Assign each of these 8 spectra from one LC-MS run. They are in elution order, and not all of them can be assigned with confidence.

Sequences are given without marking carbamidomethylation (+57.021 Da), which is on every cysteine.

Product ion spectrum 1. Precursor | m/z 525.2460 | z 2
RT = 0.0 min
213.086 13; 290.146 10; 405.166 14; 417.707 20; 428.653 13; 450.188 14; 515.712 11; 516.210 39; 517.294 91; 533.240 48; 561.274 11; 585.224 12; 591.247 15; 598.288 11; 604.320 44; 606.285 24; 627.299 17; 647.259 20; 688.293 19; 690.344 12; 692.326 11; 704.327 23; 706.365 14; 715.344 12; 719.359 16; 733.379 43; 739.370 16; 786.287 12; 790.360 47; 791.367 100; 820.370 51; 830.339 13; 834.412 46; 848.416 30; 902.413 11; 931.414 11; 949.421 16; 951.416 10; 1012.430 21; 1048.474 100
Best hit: NMAESLEQK
Confidence in the match: 60%
Fragment matches: y4 = 517.294, y5 = 604.320, y6 = 733.379

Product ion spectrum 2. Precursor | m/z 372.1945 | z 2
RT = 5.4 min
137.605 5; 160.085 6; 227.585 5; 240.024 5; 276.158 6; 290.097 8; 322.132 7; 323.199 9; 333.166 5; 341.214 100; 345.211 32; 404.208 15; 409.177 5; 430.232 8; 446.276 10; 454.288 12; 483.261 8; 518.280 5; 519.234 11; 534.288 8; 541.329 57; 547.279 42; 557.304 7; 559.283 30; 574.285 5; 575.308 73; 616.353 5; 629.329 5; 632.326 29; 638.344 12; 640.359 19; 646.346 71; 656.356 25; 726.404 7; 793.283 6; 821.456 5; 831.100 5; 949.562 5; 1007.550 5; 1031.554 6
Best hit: SDSLPPK
Confidence in the match: 60%
Fragment matches: b3 = 290.097, y3 = 341.214, y5 = 541.329, y6-H2O = 638.344, y6 = 656.356

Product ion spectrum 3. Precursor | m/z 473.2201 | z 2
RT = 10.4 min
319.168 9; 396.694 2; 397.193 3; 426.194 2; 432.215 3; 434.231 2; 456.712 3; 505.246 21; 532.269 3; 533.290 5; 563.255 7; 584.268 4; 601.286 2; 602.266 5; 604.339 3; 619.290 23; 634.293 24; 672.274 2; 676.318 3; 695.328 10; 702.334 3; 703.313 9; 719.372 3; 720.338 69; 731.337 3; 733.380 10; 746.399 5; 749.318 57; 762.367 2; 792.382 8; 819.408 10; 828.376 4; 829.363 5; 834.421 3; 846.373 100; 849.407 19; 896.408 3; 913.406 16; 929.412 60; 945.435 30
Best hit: VPDAMQER
Confidence in the match: 90%
Matched intensity: 40%
From protein: Uncharacterized protein (PDIGIT_LOCUS14935, A0A9W4XV14)
Protein's organism: Periconia digitata
Fragment matches: y3 = 432.215, y4 = 563.255, y5 = 634.293, y6 = 749.318, y7 = 846.373, precursor = 945.435

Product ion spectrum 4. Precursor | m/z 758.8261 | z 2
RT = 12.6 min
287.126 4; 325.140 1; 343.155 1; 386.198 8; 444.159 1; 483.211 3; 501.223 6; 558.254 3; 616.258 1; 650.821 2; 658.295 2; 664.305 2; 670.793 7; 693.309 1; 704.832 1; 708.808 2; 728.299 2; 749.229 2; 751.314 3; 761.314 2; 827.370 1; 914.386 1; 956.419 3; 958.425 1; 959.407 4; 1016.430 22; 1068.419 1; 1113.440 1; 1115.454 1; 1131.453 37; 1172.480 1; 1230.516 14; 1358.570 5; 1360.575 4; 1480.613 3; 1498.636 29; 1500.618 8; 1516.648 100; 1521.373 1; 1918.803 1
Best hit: SASTDVEYSAETEK
Confidence in the match: 70%
Fragment matches: y6 = 664.305, y12-H2O^2+ = 670.793, y7 = 827.370, y8 = 956.419, y12 = 1358.570

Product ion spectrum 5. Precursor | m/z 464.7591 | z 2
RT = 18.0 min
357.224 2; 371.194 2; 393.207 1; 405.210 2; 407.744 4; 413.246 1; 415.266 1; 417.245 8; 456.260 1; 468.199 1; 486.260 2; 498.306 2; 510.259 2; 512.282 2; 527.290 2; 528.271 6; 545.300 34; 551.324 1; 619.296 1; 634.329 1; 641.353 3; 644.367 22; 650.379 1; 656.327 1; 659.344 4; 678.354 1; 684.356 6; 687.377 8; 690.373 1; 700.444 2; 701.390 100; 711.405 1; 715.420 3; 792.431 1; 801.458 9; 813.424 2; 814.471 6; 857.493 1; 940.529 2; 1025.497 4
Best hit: GGLGVQELR
Confidence in the match: 95%
Matched intensity: 74%
From protein: Uncharacterized protein (PDIGIT_LOCUS1872, A0A9W4XEF1)
Protein's organism: Periconia digitata
Fragment matches: y7^2+ = 407.744, y3 = 417.245, b6 = 512.282, y4-H2O = 527.290, y4-NH3 = 528.271, y4 = 545.300, y5 = 644.367, y6-NH3 = 684.356, y6 = 701.390, y7 = 814.471

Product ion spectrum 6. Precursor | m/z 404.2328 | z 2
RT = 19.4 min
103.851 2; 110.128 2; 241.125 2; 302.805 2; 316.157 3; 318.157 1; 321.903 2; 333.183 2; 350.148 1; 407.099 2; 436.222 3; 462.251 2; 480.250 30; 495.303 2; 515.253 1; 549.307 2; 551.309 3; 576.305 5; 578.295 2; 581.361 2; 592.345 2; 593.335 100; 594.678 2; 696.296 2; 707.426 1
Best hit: no peptide assigned

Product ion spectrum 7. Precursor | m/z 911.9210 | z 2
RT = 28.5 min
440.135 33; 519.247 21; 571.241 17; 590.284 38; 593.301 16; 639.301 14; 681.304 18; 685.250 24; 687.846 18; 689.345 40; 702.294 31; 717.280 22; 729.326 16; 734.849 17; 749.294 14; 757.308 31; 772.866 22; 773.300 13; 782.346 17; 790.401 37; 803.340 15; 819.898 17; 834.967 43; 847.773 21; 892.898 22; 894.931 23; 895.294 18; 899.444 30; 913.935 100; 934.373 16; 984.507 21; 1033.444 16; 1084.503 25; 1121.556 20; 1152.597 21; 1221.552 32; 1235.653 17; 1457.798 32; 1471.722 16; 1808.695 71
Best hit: unassigned

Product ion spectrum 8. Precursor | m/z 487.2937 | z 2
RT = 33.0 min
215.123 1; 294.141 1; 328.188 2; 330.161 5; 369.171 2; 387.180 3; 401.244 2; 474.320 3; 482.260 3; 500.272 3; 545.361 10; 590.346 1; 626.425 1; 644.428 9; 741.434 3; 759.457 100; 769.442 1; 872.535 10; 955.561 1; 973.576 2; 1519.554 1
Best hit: no reliable match

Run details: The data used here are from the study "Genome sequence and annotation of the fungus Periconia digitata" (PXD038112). Taxon: Periconia digitata. Experimental condition: strain: Y3 (CNCM I-4278); material: mycelium. For digestion, trypsin was used. Acquisition instrument: timsTOF Pro.